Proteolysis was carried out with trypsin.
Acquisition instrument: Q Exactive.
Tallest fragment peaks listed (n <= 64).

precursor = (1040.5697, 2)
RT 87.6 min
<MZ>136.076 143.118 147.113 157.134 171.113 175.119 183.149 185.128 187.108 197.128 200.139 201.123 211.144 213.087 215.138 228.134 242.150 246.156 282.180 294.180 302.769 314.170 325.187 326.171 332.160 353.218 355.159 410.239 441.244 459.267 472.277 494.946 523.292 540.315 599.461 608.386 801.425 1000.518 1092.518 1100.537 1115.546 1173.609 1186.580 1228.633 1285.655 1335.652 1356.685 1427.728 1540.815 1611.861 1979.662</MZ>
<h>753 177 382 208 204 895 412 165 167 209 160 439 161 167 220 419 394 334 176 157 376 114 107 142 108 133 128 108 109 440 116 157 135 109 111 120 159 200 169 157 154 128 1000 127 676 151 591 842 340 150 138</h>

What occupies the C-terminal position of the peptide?
R, that is, arginine.

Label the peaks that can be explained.
y(1) = 175.119; y(2) = 246.156; y(4) = 459.267; y(8) = 801.425; y(10) = 1000.518; y(11) = 1115.546; y(12) = 1186.580; y(13) = 1285.655; y(14) = 1356.685; y(15) = 1427.728; y(16) = 1540.815; y(17) = 1611.861; b(2) = 171.113; b(3) = 242.150; b(6) = 540.315; b(6)-NH3 = 523.292; a(2) = 143.118; int. AL-CO = 157.134; int. AL = 185.128; int. LN-CO = 200.139; int. LN = 228.134

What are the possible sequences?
{"VAALNALAAVADQAGGLDNVAR": 0.90}

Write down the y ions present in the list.
y1, y2, y4, y8, y10, y11, y12, y13, y14, y15, y16 and y17.

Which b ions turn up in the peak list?
b2, b3 and b6.

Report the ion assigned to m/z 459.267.
The ion observed at m/z 459.267 is y(4). It represents the last 4 residues (NVAR), charge 1+.

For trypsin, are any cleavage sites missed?
There are none.